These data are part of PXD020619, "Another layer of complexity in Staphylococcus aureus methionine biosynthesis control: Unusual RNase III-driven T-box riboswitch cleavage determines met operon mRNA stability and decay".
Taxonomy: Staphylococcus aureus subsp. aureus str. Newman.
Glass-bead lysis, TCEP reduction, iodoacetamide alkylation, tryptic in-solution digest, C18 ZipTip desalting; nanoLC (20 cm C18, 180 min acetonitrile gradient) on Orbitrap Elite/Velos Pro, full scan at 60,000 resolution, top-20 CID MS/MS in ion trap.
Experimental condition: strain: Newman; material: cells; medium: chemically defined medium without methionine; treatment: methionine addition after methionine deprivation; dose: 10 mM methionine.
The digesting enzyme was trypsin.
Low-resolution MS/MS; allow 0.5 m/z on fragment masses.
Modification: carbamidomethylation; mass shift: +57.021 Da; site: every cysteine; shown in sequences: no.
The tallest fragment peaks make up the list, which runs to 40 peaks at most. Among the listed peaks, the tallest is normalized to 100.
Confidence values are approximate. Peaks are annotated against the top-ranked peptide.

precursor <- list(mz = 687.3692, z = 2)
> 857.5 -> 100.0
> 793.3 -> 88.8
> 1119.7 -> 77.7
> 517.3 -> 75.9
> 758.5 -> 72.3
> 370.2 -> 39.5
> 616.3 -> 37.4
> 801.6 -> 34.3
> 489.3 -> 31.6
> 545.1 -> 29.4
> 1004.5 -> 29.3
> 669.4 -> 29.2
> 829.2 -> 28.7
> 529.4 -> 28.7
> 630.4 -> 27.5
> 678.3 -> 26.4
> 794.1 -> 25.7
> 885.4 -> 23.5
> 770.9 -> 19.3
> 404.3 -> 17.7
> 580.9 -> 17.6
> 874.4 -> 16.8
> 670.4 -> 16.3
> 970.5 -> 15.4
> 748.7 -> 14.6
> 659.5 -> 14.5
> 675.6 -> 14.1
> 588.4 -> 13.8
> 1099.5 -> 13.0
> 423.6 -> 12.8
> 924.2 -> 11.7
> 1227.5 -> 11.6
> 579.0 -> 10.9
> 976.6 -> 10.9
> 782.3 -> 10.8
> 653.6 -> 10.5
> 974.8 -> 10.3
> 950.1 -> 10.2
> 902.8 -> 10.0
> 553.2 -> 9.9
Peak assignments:
b_3: 370.2
y_4: 404.3
a_4: 489.3
b_4 or y_5: 517.3
a_5: 588.4
b_5: 616.3
y_6: 630.4
precursor-H2O^2+: 678.3
y_7: 758.5
y_8: 857.5
b_8: 970.5
y_9: 1004.5
b_9: 1099.5
y_10: 1119.7
Potential peptides:
- [+26.0157]-VEDFVQLLEGAK, 0.85
- none of these, 0.15
Explained intensity: 53%
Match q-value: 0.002
Order not shown by the fragments: V1-E2, G10-K12